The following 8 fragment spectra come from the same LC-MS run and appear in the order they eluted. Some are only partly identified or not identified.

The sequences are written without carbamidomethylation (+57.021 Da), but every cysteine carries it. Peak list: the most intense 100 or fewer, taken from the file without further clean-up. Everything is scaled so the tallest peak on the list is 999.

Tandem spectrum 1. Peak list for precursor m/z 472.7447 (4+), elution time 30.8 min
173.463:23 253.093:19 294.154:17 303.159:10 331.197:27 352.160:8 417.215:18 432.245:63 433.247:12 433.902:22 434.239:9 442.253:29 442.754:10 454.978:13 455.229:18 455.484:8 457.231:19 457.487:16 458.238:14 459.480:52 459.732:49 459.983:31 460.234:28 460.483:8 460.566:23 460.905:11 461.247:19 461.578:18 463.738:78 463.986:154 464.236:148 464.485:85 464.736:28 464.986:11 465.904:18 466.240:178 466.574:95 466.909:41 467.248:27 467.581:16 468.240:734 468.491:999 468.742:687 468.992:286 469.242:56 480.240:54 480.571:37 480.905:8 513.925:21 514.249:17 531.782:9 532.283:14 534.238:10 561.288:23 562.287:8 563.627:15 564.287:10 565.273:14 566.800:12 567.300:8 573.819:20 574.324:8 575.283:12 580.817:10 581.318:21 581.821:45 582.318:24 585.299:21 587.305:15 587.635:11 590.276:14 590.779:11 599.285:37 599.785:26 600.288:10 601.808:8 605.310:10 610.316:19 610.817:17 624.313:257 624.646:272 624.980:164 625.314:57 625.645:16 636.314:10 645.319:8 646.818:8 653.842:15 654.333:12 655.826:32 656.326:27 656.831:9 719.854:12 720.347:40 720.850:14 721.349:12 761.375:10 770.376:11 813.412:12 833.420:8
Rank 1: QARPESSSR(me)GGSLETPSK - 0.65; else something else - 0.35
Peak identities: 331.20 y3; 432.25 y4; 561.29 y5; 566.80 y11++; 610.32 y12++; 563.63 y16+++; 587.31 y17+++; 564.29 b11++; 601.81 y12-NH3++; 645.32 y13-NH3++; 565.27 b5-NH3; 599.29 b12-NH3++; 655.83 b13-NH3++; 719.85 b14-H2O++; 720.35 b14-NH3++; 770.38 b15-H2O++; 468.24 prec-H2O++++; 468.49 prec-NH3++++; 433.25 y4 isotope; 468.74 prec-NH3++++ isotope; 468.99 prec-NH3++++ 2nd isotope; 469.24 prec-NH3++++ 3rd isotope; 562.29 y5 isotope; 567.30 y11++ isotope; 587.64 y17+++ isotope; 599.79 b12-NH3++ isotope; 600.29 b12-NH3++ 2nd isotope; 610.82 y12++ isotope; 656.33 b13-NH3++ isotope; 656.83 b13-NH3++ 2nd isotope; 720.85 b14-NH3++ isotope; 721.35 b14-NH3++ 2nd isotope

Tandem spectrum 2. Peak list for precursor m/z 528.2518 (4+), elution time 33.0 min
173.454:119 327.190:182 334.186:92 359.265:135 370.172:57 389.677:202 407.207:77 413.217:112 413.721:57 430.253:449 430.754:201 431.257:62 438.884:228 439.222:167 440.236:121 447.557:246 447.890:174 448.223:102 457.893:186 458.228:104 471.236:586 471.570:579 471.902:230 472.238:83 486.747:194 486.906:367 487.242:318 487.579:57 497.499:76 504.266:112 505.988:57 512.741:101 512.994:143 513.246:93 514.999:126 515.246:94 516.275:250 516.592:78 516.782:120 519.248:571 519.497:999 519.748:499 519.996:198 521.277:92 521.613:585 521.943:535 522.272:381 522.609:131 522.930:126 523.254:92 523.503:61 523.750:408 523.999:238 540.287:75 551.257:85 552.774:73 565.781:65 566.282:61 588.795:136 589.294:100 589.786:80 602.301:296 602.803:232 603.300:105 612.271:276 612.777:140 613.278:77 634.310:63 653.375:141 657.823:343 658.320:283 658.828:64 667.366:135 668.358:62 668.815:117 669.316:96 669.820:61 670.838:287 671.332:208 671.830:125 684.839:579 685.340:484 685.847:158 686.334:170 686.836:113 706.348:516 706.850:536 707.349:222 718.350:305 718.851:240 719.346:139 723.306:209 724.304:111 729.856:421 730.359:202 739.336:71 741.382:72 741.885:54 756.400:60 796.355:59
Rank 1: no reliable match

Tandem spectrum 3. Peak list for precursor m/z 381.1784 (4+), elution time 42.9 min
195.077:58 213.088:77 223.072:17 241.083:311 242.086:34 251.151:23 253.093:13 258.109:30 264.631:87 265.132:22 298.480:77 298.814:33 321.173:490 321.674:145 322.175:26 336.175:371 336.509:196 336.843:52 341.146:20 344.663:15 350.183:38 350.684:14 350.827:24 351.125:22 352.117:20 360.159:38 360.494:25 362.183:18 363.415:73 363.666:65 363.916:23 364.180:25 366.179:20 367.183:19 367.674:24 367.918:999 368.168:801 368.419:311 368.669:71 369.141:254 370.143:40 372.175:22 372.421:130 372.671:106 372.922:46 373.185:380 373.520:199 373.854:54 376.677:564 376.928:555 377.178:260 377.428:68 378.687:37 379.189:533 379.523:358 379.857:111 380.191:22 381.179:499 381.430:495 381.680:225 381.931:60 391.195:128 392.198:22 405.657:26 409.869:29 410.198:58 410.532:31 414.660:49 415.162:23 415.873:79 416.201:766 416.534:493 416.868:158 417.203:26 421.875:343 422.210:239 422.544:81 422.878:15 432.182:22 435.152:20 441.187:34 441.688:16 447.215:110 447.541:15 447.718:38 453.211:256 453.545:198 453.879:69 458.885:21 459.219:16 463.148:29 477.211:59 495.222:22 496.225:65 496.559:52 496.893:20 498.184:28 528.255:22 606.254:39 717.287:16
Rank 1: EEQELHDIHS(fo)TR - 0.55; else EEQELHDIHST(fo)R - 0.35
These differ only in where the modification sits.
Peak identities (top candidate): 391.20 y3; 528.26 y4; 264.63 y4++; 321.17 y5++; 378.69 y6++; 447.22 y7++; 298.48 y7+++; 336.18 y8+++; 379.19 y9+++; 421.88 y10+++; 441.19 b7++; 373.19 y3-H2O; 241.08 b2-H2O; 369.14 b3-H2O; 498.18 b4-H2O; 432.18 b7-H2O++; 376.68 prec-H2O++++; 381.18 prec++++; 251.15 int. LH; 253.09 int. HD; 258.11 int. EQ; 362.18 int. ELH-H2O; 366.18 int. LHD; 380.19 int. ELH; 495.22 int. ELHD; 242.09 b2-H2O isotope; 265.13 y4++ isotope; 298.81 y7+++ isotope; 321.67 y5++ isotope; 322.18 y5++ 2nd isotope; 336.51 y8+++ isotope; 336.84 y8+++ 2nd isotope; 370.14 b3-H2O isotope; 376.93 prec-H2O++++ isotope; 377.18 prec-H2O++++ 2nd isotope; 377.43 prec-H2O++++ 3rd isotope; 379.52 y9+++ isotope; 379.86 y9+++ 2nd isotope; 381.43 prec++++ isotope; 381.68 prec++++ 2nd isotope; 381.93 prec++++ 3rd isotope; 392.20 y3 isotope; 422.21 y10+++ isotope; 422.54 y10+++ 2nd isotope; 422.88 y10+++ 3rd isotope; 441.69 b7++ isotope; 447.72 y7++ isotope

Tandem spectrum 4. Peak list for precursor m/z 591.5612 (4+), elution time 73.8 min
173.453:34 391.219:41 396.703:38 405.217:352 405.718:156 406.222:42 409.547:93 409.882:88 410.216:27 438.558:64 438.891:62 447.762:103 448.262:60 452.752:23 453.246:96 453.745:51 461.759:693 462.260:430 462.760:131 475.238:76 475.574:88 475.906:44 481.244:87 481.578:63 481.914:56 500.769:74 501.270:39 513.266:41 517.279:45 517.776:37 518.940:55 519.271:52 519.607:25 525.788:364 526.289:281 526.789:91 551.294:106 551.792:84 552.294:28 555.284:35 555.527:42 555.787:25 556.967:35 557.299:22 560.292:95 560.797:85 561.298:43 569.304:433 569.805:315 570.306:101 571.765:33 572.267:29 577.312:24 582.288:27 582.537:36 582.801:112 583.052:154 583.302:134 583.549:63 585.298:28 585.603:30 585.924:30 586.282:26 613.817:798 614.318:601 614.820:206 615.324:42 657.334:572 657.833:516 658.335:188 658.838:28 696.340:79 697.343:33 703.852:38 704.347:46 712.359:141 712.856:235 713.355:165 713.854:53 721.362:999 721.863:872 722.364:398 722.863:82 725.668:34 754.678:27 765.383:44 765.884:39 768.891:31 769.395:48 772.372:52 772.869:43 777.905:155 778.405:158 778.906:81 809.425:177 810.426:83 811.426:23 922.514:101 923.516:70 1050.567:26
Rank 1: PRPSSGNLLQSPEPSYGPARPR - 0.90
Mass error: +0.6 ppm
Peak identities: 500.77 y9++; 613.82 y11++; 409.55 y11+++; 657.33 y12++; 438.56 y12+++; 721.36 y13++; 481.24 y13+++; 777.91 y14++; 518.94 y14+++; 696.34 b7; 809.43 b8; 405.22 b8++; 922.51 b9; 461.76 b9++; 1050.57 b10; 525.79 b10++; 569.30 b11++; 712.36 y13-H2O++; 712.86 y13-NH3++; 769.40 y14-NH3++; 396.70 b8-NH3++; 452.75 b9-H2O++; 453.25 b9-NH3++; 517.28 b10-NH3++; 765.38 b15-H2O++; 405.72 b8++ isotope; 406.22 b8++ 2nd isotope; 409.88 y11+++ isotope; 410.22 y11+++ 2nd isotope; 438.89 y12+++ isotope; 453.75 b9-NH3++ isotope; 462.26 b9++ isotope; 462.76 b9++ 2nd isotope; 481.58 y13+++ isotope; 481.91 y13+++ 2nd isotope; 501.27 y9++ isotope; 517.78 b10-NH3++ isotope; 519.27 y14+++ isotope; 519.61 y14+++ 2nd isotope; 526.29 b10++ isotope; 526.79 b10++ 2nd isotope; 569.81 b11++ isotope; 570.31 b11++ 2nd isotope; 614.32 y11++ isotope; 614.82 y11++ 2nd isotope; 615.32 y11++ 3rd isotope; 657.83 y12++ isotope; 658.34 y12++ 2nd isotope; 658.84 y12++ 3rd isotope; 697.34 b7 isotope; 713.36 y13-NH3++ isotope; 713.85 y13-NH3++ 2nd isotope; 721.86 y13++ isotope; 722.36 y13++ 2nd isotope; 722.86 y13++ 3rd isotope; 765.88 b15-H2O++ isotope; 778.41 y14++ isotope; 778.91 y14++ 2nd isotope; 810.43 b8 isotope; 811.43 b8 2nd isotope; 923.52 b9 isotope

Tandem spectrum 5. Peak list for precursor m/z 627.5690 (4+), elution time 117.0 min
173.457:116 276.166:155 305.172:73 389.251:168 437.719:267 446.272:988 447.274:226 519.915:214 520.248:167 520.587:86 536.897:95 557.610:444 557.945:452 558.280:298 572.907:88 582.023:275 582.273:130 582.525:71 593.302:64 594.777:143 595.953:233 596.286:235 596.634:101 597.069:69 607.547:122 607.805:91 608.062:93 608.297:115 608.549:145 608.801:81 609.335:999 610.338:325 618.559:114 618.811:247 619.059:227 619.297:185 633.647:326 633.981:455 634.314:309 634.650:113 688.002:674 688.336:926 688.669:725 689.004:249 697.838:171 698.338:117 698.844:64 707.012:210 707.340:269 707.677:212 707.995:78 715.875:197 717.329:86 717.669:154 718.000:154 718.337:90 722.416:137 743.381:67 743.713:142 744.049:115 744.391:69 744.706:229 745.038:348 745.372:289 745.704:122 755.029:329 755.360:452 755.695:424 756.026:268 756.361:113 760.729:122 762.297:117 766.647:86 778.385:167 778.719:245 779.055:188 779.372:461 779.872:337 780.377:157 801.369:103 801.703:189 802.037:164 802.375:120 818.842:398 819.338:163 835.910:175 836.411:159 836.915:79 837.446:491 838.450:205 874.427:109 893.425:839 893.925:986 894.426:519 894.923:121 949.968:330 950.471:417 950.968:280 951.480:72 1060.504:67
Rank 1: HISPSAKPFEN(deam)GQYLDIYGITR - 0.95
Mass error: -0.9 ppm
Peak identities: 276.17 y2; 389.25 y3; 446.27 y4; 609.34 y5; 305.17 y5++; 722.42 y6; 837.45 y7; 593.30 b6; 697.84 b13++; 779.37 b14++; 519.92 b14+++; 835.91 b15++; 557.61 b15+++; 893.43 b16++; 595.95 b16+++; 949.97 b17++; 633.65 b17+++; 688.00 b18+++; 707.01 b19+++; 744.71 b20+++; 778.39 b21+++; 447.27 y4 isotope; 520.25 b14+++ isotope; 520.59 b14+++ 2nd isotope; 557.95 b15+++ isotope; 558.28 b15+++ 2nd isotope; 596.29 b16+++ isotope; 610.34 y5 isotope; 633.98 b17+++ isotope; 634.31 b17+++ 2nd isotope; 634.65 b17+++ 3rd isotope; 688.34 b18+++ isotope; 688.67 b18+++ 2nd isotope; 689.00 b18+++ 3rd isotope; 698.34 b13++ isotope; 698.84 b13++ 2nd isotope; 707.34 b19+++ isotope; 707.68 b19+++ 2nd isotope; 745.04 b20+++ isotope; 745.37 b20+++ 2nd isotope; 745.70 b20+++ 3rd isotope; 778.72 b21+++ isotope; 779.06 b21+++ 2nd isotope; 779.87 b14++ isotope; 780.38 b14++ 2nd isotope; 836.41 b15++ isotope; 836.92 b15++ 2nd isotope; 838.45 y7 isotope; 893.93 b16++ isotope; 894.43 b16++ 2nd isotope; 894.92 b16++ 3rd isotope; 950.47 b17++ isotope; 950.97 b17++ 2nd isotope

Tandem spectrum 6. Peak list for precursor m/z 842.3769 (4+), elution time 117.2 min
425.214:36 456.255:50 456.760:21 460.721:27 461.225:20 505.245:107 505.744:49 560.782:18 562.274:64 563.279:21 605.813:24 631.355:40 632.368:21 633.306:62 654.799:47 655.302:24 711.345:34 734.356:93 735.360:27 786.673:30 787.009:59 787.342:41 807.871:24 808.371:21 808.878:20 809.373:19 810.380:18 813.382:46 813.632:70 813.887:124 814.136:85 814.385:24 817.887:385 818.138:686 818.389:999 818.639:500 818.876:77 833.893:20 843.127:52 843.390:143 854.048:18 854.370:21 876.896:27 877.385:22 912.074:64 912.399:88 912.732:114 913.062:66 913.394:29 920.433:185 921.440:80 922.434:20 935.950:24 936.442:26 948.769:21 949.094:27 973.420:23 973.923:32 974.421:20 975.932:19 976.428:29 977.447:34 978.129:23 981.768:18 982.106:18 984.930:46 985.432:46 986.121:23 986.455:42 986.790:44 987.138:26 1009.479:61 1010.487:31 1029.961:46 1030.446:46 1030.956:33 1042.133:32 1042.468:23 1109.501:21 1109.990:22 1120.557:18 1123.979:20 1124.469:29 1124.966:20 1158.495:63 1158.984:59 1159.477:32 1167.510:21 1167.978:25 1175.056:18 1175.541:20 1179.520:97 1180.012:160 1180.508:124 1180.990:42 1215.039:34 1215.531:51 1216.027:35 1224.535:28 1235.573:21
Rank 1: RS(ph)SLSRLEPSDLSEDSEYDSIWTAHSYR - 0.35; else RSS(ph)LSRLEPSDLSEDSEYDSIWTAHSYR - 0.35; else RSSLS(ph)RLEPSDLSEDSEYDSIWTAHSYR - 0.30
These differ only in where the modification sits.
Peak identities (top candidate): 425.21 y3; 562.27 y4; 633.31 y5; 734.36 y6; 920.43 y7; 460.72 y7++; 1120.56 y9; 560.78 y9++; 1235.57 y10; 807.87 y13++; 973.42 y16++; 1029.96 y17++; 1179.52 y20++; 786.67 y20+++; 986.12 y25+++; 1009.48 b8; 505.25 b8++; 654.80 b11++; 711.35 b12++; 876.90 b15++; 984.93 b17++; 1123.98 b19++; 1167.51 b20++; 912.07 b23+++; 456.26 b8-H3PO4++; 1175.54 b10-H2O; 605.81 b11-H3PO4++; 935.95 b17-H3PO4++; 975.93 b17-H2O++; 976.43 b17-NH3++; 1158.50 b20-H2O++; 1175.06 b21-H3PO4++; 1215.04 b21-H2O++; 817.89 prec-H3PO4++++; 456.76 b8-H3PO4++ isotope; 461.23 y7++ isotope; 505.74 b8++ isotope; 563.28 y4 isotope; 655.30 b11++ isotope; 735.36 y6 isotope; 787.01 y20+++ isotope; 787.34 y20+++ 2nd isotope; 808.37 y13++ isotope; 808.88 y13++ 2nd isotope; 809.37 y13++ 3rd isotope; 818.14 prec-H3PO4++++ isotope; 818.39 prec-H3PO4++++ 2nd isotope; 818.64 prec-H3PO4++++ 3rd isotope; 921.44 y7 isotope; 973.92 y16++ isotope; 974.42 y16++ 2nd isotope; 985.43 b17++ isotope; 986.46 y25+++ isotope; 986.79 y25+++ 2nd isotope; 1010.49 b8 isotope; 1180.01 y20++ isotope; 1180.51 y20++ 2nd isotope; 1215.53 b21-H2O++ isotope; 1216.03 b21-H2O++ 2nd isotope

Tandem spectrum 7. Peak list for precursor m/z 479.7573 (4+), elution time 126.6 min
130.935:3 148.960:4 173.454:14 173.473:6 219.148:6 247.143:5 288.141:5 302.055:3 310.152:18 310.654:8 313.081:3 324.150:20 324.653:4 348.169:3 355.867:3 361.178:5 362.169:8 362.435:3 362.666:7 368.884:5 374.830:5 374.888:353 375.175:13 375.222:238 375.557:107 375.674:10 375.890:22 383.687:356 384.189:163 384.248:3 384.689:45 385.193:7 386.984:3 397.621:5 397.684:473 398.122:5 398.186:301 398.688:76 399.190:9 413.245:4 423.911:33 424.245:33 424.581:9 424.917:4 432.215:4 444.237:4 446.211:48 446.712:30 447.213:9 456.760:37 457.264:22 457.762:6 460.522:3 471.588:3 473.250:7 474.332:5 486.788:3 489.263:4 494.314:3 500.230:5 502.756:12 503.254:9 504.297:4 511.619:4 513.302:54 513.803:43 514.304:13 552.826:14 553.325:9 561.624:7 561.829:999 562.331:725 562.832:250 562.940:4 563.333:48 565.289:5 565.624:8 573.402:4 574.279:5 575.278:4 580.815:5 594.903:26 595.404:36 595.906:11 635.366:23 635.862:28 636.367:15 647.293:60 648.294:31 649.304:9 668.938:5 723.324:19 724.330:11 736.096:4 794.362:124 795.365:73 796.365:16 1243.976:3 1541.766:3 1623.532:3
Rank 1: AAHGYFFPISDHVLTLK - 0.90
Mass error: +0.5 ppm
Termini: one end was not made by the enzyme
Peak identities: 474.33 y4; 573.40 y5; 413.25 y7++; 456.76 y8++; 513.30 y9++; 561.83 y10++; 374.89 y10+++; 635.37 y11++; 423.91 y11+++; 444.24 y15++++; 647.29 b6; 324.15 b6++; 794.36 b7; 397.68 b7++; 446.21 b8++; 502.76 b9++; 504.30 y9-H2O++; 552.83 y10-H2O++; 324.65 b6++ isotope; 375.22 y10+++ isotope; 375.56 y10+++ 2nd isotope; 375.89 y10+++ 3rd isotope; 398.19 b7++ isotope; 398.69 b7++ 2nd isotope; 399.19 b7++ 3rd isotope; 424.25 y11+++ isotope; 424.58 y11+++ 2nd isotope; 424.92 y11+++ 3rd isotope; 446.71 b8++ isotope; 447.21 b8++ 2nd isotope; 457.26 y8++ isotope; 457.76 y8++ 2nd isotope; 503.25 b9++ isotope; 513.80 y9++ isotope; 514.30 y9++ 2nd isotope; 553.33 y10-H2O++ isotope; 562.33 y10++ isotope; 562.83 y10++ 2nd isotope; 563.33 y10++ 3rd isotope; 648.29 b6 isotope; 649.30 b6 2nd isotope; 795.37 b7 isotope; 796.37 b7 2nd isotope

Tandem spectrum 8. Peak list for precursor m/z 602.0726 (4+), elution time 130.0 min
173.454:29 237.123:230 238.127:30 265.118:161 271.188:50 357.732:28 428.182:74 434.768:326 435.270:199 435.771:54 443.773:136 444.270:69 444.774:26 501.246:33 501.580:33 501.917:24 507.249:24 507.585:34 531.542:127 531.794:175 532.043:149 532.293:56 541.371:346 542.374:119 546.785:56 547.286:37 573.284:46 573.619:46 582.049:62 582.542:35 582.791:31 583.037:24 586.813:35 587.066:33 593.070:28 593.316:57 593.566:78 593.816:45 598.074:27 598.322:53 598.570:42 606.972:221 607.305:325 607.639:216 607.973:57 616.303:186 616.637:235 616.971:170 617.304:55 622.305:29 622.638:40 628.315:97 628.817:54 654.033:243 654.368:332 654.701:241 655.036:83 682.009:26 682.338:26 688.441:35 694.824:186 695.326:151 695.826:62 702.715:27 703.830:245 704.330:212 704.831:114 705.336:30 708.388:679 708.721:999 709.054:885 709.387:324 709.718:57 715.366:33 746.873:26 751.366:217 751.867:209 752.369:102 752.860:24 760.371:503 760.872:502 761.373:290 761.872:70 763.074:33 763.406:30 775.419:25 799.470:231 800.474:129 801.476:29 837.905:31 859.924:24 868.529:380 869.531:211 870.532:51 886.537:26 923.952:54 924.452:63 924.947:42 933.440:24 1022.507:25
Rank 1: TYYPNHREMLTLPTFPVVVK - 0.80; else something else - 0.20
Peak identities: 541.37 y5; 271.19 y5++; 688.44 y6; 886.54 y8; 443.77 y8++; 265.12 b2; 428.18 b3; 703.83 b11++; 760.37 b12++; 507.25 b12+++; 573.28 b14+++; 622.31 b15+++; 868.53 y8-H2O; 434.77 y8-H2O++; 694.82 b11-H2O++; 751.37 b12-H2O++; 923.95 b15-H2O++; 1022.51 b17-NH3++; 237.12 a2; 238.13 a2 isotope; 435.27 y8-H2O++ isotope; 435.77 y8-H2O++ 2nd isotope; 507.59 b12+++ isotope; 542.37 y5 isotope; 573.62 b14+++ isotope; 622.64 b15+++ isotope; 695.33 b11-H2O++ isotope; 695.83 b11-H2O++ 2nd isotope; 704.33 b11++ isotope; 704.83 b11++ 2nd isotope; 705.34 b11++ 3rd isotope; 751.87 b12-H2O++ isotope; 752.37 b12-H2O++ 2nd isotope; 760.87 b12++ isotope; 761.37 b12++ 2nd isotope; 761.87 b12++ 3rd isotope; 869.53 y8-H2O isotope; 870.53 y8-H2O 2nd isotope; 924.45 b15-H2O++ isotope; 924.95 b15-H2O++ 2nd isotope

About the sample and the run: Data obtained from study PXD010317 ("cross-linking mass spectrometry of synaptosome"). Species sampled: Mus musculus. Recorded for this sample: run type: fraction series; strain: C57BL/6; material: hippocampus; extract: synaptosome fraction; treatment: DSSO cross-linking; fraction: SCX fraction 19. Enzymatic digestion was performed using trypsin. Tandem mass spectra were obtained on LTQ Orbitrap Elite by means of CID fragmentation.